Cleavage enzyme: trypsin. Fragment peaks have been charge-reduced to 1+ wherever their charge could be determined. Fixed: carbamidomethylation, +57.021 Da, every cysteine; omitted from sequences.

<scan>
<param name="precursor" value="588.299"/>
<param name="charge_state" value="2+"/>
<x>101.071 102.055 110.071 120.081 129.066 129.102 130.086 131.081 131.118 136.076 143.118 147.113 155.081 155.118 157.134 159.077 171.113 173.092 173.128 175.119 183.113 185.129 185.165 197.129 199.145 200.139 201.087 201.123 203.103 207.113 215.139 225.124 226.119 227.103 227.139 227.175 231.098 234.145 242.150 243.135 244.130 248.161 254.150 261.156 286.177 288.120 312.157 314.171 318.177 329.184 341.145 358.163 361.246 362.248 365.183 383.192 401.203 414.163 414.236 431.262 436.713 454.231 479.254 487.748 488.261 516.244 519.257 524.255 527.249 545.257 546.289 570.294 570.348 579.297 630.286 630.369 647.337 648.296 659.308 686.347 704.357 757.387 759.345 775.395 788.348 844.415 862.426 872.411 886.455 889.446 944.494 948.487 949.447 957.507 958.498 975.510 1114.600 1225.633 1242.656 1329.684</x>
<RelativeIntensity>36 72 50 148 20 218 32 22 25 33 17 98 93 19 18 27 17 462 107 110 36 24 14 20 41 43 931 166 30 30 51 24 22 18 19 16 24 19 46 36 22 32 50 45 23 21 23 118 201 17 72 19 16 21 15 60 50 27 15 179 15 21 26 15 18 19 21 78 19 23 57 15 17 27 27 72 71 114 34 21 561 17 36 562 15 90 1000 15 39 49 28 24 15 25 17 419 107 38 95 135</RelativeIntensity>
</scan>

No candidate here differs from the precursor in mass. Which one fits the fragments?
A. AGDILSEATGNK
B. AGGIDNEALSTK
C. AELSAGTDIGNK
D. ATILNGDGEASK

The answer is AELSAGTDIGNK, option C.

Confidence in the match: 0.99
Peak labels:
mz,ion
147.113,y1
261.156,y2
318.177,y3
431.262,y4
546.289,y5
647.337,y6
704.357,y7
775.395,y8
862.426,y9
975.510,y10
488.261,y10^2
201.087,b2
314.171,b3
401.203,b4
129.102,y1-H2O
130.086,y1-NH3
244.130,y2-NH3
414.236,y4-NH3
686.347,y7-H2O
757.387,y8-H2O
844.415,y9-H2O
957.507,y10-H2O
479.254,y10-H2O^2
383.192,b4-H2O
454.231,b5-H2O
173.092,a2
286.177,a3
579.297,parent-H2O^2
101.071,internal-AG-CO
129.066,internal-AG
131.081,internal-SA-CO
143.118,internal-IG-CO
159.077,internal-SA
171.113,internal-IG
173.128,internal-LS-CO
183.113,internal-LS-H2O
201.123,internal-LS
215.139,internal-EL-CO
225.124,internal-EL-H2O
243.135,internal-EL
329.184,internal-LSAG
102.055,immonium E